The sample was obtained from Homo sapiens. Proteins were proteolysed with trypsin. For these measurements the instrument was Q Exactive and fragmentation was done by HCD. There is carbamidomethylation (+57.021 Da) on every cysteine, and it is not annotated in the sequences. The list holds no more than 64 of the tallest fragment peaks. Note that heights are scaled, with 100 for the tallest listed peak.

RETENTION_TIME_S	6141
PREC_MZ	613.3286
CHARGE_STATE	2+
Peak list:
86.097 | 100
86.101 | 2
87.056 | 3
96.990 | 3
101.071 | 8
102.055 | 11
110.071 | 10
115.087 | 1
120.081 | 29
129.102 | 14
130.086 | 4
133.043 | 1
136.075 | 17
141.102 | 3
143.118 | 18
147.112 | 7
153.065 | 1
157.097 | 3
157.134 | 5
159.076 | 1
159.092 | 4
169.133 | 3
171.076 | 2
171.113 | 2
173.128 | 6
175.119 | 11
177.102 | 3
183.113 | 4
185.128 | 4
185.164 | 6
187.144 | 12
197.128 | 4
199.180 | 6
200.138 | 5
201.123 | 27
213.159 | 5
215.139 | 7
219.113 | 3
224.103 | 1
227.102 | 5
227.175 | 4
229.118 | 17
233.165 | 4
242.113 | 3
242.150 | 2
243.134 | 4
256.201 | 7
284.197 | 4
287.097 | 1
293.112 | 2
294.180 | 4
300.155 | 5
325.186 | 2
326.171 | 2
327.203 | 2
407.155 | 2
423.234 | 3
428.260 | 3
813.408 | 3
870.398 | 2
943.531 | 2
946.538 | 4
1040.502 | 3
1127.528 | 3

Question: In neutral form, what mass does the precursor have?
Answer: Neutral mass = 2 × (m/z − 1.00728) = 1224.643 Da.

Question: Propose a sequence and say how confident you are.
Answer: DLALYENLFK, firm

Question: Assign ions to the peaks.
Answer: 86.10 = L/I immonium, 87.06 = N immonium, 102.06 = E immonium, 120.08 = F immonium, 129.10 = y1-H2O, 130.09 = y1-NH3, 136.08 = Y immonium, 147.11 = y1, 157.13 = LA-CO internal, 185.13 = LA internal, 201.12 = a2, 229.12 = b2, 293.11 = YE internal, 294.18 = y2, 300.16 = b3, 407.16 = YEN internal, 813.41 = y6